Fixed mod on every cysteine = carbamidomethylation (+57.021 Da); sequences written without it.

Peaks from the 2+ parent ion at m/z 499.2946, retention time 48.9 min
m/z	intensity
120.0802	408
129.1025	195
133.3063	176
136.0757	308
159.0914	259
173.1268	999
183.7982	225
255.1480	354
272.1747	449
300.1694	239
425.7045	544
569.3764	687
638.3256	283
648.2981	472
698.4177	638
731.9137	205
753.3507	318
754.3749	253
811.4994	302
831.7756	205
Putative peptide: WLEPLLAR - fairly confident, 90%
Modifications: none
Error: -1.0 ppm
Bonds covered: 3 of 7
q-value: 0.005
From protein: Polypeptide N-acetylgalactosaminyltransferase 4 (gly-4, Q8I136)
Residues: 248-255
Order taken from the database: P4-R8
Fragment annotation:
120.0802	408	unassigned
129.1025	195	unassigned
133.3063	176	unassigned
136.0757	308	unassigned
159.0914	259	imm(W)
173.1268	999	unassigned
183.7982	225	unassigned
255.1480	354	unassigned
272.1747	449	a2
300.1694	239	b2
425.7045	544	unassigned
569.3764	687	y5
638.3256	283	unassigned
648.2981	472	unassigned
698.4177	638	y6
731.9137	205	unassigned
753.3507	318	unassigned
754.3749	253	unassigned
811.4994	302	y7
831.7756	205	unassigned

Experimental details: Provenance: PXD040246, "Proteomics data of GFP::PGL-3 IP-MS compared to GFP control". The material is from Caenorhabditis elegans. Conditions of this sample: material: embryos; treatment: heat stress (26 °C); extract: GFP-Trap immunoprecipitation. Peptides were generated by digestion with trypsin. Precursors were fragmented using HCD; instrument: Orbitrap Exploris 480.